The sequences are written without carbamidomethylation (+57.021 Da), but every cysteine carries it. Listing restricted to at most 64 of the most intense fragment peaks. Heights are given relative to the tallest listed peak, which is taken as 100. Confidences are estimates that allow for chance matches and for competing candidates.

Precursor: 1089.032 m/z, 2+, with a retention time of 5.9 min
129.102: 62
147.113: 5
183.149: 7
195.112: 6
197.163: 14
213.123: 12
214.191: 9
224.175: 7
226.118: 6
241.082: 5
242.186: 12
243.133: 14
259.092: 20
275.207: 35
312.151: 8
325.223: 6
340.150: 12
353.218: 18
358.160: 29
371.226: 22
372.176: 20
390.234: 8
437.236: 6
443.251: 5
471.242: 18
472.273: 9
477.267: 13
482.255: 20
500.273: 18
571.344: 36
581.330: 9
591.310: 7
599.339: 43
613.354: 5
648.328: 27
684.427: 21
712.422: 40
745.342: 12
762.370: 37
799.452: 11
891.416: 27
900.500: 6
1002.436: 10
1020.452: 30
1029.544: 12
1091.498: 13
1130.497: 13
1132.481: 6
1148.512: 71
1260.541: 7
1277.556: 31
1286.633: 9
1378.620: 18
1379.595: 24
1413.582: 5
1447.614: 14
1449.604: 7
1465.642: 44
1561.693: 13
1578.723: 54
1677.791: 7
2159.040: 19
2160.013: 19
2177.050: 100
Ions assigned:
147.11  y1
275.21  y2
390.23  y3
477.27  y4
591.31  y5
648.33  y6
762.37  y7
891.42  y8
1020.45  y9
1091.50  y10
1148.51  y11
1277.56  y12
1378.62  y13
1465.64  y14
1578.72  y15
1677.79  y16
242.19  b2
371.23  b3
500.27  b4
599.34  b5
712.42  b6
799.45  b7
900.50  b8
1029.54  b9
1286.63  b12
129.10  y1-H2O
745.34  y7-NH3
1002.44  y9-H2O
1130.50  y11-H2O
1260.54  y12-NH3
1447.61  y14-H2O
1561.69  y15-NH3
224.18  b2-H2O
353.22  b3-H2O
482.26  b4-H2O
581.33  b5-H2O
214.19  a2
472.27  a4
571.34  a5
684.43  a6
2177.05  precursor
241.08  int. EE-H2O
243.13  int. LE
259.09  int. EE
340.15  int. EEV-H2O
358.16  int. EEV
372.18  int. LEE
471.24  int. LEEV
Hits: {"KLEEVLSTEGAEENGNSDKK": "very strong"}
PTMs: none; Chemical formula: C89H149N25O38; Explained intensity: 87%; Backbone bonds with an ion: 18 of 19; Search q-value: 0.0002; Measured neutral mass: 2176.049 Da

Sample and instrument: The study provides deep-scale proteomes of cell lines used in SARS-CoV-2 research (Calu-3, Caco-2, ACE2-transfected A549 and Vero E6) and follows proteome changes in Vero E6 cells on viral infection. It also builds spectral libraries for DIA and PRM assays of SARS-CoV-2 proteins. Cell line proteomes, deep-scale with peptide fractionation; LC-MS/MS on an Orbitrap Fusion Lumos; reanalysed with MaxQuant. Protease used: trypsin. Tandem mass spectra were obtained on Orbitrap Fusion Lumos.